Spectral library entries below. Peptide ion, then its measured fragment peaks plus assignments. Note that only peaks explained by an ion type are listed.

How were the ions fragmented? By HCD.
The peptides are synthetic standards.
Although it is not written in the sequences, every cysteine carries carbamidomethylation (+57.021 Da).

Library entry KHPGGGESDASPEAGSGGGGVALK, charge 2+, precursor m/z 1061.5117
- 110.071 [2] "imm H"
- 129.102 [5] "y1-H2O"
- 235.118 [3] "internal HP"
- 248.150 [3] "b2-H2O"
- 266.161 [26] "b2"
- 331.234 [5] "y3"
- 420.236 [2] "b4"
- 658.388 [3] "y8"
- 663.318 [5] "b7"
- 802.443 [5] "y10"
- 847.360 [2] "b9-H2O"
- 865.379 [14] "b9"
- 873.479 [8] "y11"
- 880.407 [3] "y21++"
- 896.396 [6] "b21++"
- 922.915 [3] "b22-H2O++"
- 928.934 [100] "y22++"
- 931.916 [9] "b22++"
- 932.423 [14] "b22++ isotope"
- 936.415 [2] "b10"
- 979.452 [3] "b23-H2O++"
- 988.459 [32] "b23++"
- 997.465 [59] "y23++"
- 1023.448 [6] "b11"
- 1052.513 [23] "precursor-H2O++"
- 1053.009 [36] "precursor-H2O++ isotope"
- 1099.572 [12] "y13"
- 1186.610 [6] "y14"
- 1249.536 [4] "b13"
- 1257.642 [12] "y15"
- 1464.640 [2] "b16"
- 1759.804 [3] "y21"
- 1791.791 [2] "b21"
- 1856.868 [22] "y22"
Match probability: 0.99